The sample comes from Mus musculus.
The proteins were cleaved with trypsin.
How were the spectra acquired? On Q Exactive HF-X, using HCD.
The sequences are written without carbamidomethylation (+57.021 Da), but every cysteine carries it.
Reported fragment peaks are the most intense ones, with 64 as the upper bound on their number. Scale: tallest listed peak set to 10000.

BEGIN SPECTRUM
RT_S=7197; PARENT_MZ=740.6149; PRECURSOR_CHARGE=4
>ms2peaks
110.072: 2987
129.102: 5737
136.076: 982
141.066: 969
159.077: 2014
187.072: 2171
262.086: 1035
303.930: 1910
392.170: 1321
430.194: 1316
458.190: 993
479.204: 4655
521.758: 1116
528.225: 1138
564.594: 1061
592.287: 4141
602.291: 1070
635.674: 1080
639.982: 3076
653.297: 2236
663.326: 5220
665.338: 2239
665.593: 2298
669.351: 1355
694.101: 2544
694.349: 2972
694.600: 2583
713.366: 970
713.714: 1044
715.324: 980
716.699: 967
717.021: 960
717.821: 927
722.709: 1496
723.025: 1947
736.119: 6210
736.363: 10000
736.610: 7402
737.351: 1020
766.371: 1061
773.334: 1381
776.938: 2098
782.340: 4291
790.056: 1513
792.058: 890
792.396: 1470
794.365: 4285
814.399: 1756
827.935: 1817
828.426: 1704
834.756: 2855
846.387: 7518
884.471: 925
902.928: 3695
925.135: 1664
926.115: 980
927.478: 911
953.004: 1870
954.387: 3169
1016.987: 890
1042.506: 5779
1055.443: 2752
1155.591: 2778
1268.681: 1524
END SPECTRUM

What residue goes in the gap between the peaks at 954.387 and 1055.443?
The peaks are 101.056 apart, matching threonine (T) with residue mass 101.048.

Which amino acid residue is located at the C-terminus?
Arginine, i.e. R.

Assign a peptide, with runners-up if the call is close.
GEDGVKEVLDILKEELHTCMALSGCR
Certainty: near certain, 99%
Alternative assignments: none

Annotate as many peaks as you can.
392.170 y3; 479.204 y4; 592.287 y5; 663.326 y6; 794.365 y7; 954.387 y8; 1055.443 y9; 528.225 y9²⁺; 653.297 y11²⁺; 717.821 y12²⁺; 782.340 y13²⁺; 846.387 y14²⁺; 564.594 y14³⁺; 902.928 y15²⁺; 602.291 y15³⁺; 639.982 y16³⁺; 1016.987 y17²⁺; 792.058 y20³⁺; 834.756 y21³⁺; 665.338 y23⁴⁺; 925.135 y24³⁺; 694.101 y24⁴⁺; 187.072 b2; 458.190 b5; 715.324 b7; 814.399 b8; 927.478 b9; 1042.506 b10; 521.758 b10²⁺; 1155.591 b11; 1268.681 b12; 827.935 b15²⁺; 884.471 b16²⁺; 953.004 b17²⁺; 635.674 b17³⁺; 669.351 b18³⁺; 766.371 b20³⁺; 790.056 b21³⁺; 773.334 y13-H2O²⁺; 159.077 a2; 430.194 a5; 736.119 p-H2O⁴⁺; 736.363 p-NH3⁴⁺; 262.086 int TC; 110.072 imm. H; 665.593 y23⁴⁺ iso1; 694.349 y24⁴⁺ iso1; 694.600 y24⁴⁺ iso2; 736.610 p-NH3⁴⁺ iso1; 792.396 y20³⁺ iso1